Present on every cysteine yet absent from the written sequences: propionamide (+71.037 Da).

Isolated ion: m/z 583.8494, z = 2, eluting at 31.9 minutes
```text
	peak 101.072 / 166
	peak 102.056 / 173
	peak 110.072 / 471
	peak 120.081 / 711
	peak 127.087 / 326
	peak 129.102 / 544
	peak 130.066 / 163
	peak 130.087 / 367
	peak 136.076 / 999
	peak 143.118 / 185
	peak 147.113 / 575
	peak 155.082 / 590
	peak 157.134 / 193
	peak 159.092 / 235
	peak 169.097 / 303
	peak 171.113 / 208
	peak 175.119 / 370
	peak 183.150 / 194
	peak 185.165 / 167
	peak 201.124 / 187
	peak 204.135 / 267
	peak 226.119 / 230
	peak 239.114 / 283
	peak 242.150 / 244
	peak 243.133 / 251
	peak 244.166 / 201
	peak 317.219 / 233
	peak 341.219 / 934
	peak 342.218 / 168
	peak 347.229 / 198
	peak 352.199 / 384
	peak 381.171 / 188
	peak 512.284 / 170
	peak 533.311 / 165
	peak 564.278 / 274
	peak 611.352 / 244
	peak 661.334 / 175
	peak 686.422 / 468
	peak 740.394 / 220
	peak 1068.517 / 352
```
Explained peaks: y1 +K at 147.113 | y2 +G at 204.135 | y3 +L at 317.219 | y7 at 686.422 | y1-18 at 129.102 | y1-17 at 130.087 | immonium Q at 101.072
Candidate: VNGPIAQAVLGK
Estimated confidence: possible
Runners-up: VNGPIAQAVIGK (possible)
Neutral mass: 1165.684 Da

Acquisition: The proteins were cleaved with trypsin. Spectrometer: Q Exactive.